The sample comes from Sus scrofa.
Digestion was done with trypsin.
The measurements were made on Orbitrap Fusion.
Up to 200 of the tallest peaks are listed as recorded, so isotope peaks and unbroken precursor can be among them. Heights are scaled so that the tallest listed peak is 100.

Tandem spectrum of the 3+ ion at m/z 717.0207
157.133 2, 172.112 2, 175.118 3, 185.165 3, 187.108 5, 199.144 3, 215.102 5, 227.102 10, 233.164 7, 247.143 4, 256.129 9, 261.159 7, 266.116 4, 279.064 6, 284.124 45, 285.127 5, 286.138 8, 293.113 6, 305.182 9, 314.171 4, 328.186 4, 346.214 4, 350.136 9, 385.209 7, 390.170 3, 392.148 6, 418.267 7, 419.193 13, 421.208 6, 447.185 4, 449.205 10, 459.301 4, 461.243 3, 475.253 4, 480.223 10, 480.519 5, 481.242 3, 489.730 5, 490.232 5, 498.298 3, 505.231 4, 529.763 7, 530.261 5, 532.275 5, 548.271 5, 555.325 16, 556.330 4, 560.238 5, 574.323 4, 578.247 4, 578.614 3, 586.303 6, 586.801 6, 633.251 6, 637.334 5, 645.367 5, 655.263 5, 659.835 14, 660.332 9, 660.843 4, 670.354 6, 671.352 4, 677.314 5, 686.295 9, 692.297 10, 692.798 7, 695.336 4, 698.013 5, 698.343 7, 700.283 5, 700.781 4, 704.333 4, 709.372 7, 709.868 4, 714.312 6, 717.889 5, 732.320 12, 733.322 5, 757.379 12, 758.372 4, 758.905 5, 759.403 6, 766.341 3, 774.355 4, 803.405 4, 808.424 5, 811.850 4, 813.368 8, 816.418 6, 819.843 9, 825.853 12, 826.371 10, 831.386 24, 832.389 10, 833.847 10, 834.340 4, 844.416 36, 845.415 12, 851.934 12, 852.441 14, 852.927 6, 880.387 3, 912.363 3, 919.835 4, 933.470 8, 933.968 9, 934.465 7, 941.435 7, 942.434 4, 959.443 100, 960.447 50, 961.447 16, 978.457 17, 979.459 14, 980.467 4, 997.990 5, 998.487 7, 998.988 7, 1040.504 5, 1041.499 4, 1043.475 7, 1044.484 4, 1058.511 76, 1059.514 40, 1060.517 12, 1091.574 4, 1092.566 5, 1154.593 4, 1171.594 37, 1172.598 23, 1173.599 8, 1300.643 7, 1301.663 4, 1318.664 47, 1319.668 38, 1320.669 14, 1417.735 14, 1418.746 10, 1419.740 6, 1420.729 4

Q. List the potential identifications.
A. {"GPEYADVVFLVDSSDHLGTK": "secure"}

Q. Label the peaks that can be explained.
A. y9 (959.443), y10 (1058.511), y9 iso1 (960.447), y12 (1318.664), b3 (284.124), y10 iso1 (1059.514), y12 iso1 (1319.668), y11 (1171.594), y8 (844.416), b8 (831.386), y11 iso1 (1172.598), b9 (978.457), y9 iso2 (961.447), y5 (555.325), b9 iso1 (979.459), y16++ iso1 (852.441), y13 (1417.735), y12 iso2 (1320.669), y12++ (659.835), a4 (419.193), y7 (757.379), y8 iso1 (845.415), y16++ (851.934), y10 iso2 (1060.517), b7 (732.320), b8 iso1 (832.389), internal PE (227.102), y9++ (480.223), internal YADV (449.205), y13 iso1 (1418.746), a3 (256.129), y3 (305.182), y12++ iso1 (660.332), y17++ iso1 (933.968), internal YAD (350.136), y11 iso2 (1173.599), y17++ (933.470), internal ADV (286.138), internal ADVV (385.209), y17++ iso2 (934.465), internal FL-CO (233.164), y4 (418.267), y10++ (529.763), y18++ iso1 (998.487), y9-H2O (941.435), y19+++ iso1 (698.343), y12-H2O (1300.643), internal FL (261.159), y13++ (709.372), y18++ iso2 (998.988), y11++ (586.303), y11++ iso1 (586.801), b7-H2O (714.312), y13 iso2 (1419.740), y6 (670.354), internal EY (293.113), y15++ (816.418), y14++ iso1 (759.403), b6 (633.251), y19+++ (698.013), b3 iso1 (285.127), y14++ (758.905), internal DV-CO (187.108), y18++ (997.990), y10++ iso1 (530.261), internal DV (215.102), b7 iso1 (733.322), y10-H2O (1040.504), b4 (447.185), y6 iso1 (671.352), b3-H2O (266.116), y5 iso1 (556.330), y13++ iso1 (709.868), internal FLVD (475.253), b9 iso2 (980.467), internal VF (247.143), internal LVD (328.186), internal DVV (314.171), y9-H2O iso1 (942.434), internal VVF (346.214), y10-H2O iso1 (1041.499), internal DVVF (461.243), internal VV (199.144)